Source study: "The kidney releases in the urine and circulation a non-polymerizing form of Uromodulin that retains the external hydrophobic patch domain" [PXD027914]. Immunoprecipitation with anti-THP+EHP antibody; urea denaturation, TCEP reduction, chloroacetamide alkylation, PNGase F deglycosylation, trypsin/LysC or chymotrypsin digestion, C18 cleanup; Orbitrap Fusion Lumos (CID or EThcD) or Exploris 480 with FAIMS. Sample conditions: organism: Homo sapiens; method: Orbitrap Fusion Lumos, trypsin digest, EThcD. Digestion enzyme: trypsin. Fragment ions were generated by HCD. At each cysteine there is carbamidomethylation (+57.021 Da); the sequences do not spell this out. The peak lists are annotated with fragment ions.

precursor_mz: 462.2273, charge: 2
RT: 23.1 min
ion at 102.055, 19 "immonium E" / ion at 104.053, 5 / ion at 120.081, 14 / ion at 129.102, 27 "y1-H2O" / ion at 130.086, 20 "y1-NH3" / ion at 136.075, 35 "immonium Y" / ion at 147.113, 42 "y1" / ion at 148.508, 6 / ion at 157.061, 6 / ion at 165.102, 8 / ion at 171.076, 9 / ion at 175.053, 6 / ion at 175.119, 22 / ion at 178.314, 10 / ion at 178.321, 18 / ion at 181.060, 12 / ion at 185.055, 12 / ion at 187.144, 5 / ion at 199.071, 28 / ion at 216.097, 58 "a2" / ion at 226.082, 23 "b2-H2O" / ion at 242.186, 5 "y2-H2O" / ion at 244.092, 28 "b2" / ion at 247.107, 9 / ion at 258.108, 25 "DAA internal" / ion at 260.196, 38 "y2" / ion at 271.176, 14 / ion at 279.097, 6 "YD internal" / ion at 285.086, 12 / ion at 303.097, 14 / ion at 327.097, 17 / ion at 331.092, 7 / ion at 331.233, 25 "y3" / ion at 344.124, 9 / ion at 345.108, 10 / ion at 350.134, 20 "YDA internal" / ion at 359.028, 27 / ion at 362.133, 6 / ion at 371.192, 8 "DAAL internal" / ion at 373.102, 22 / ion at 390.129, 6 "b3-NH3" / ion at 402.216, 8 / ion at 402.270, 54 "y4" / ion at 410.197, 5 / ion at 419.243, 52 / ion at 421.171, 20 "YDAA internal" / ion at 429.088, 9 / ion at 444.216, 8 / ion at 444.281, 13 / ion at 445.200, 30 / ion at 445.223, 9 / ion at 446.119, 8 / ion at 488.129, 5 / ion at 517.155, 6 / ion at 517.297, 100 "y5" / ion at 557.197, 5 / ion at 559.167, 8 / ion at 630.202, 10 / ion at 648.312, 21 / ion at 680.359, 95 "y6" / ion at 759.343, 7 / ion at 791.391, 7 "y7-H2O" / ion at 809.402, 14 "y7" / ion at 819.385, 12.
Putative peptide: NEYDAALK (confidence 99%)
Molecular formula: C40H62N10O15
Mass error: +0.5 ppm
Intensity explained: 56%
Cleavages seen: 7 of 7
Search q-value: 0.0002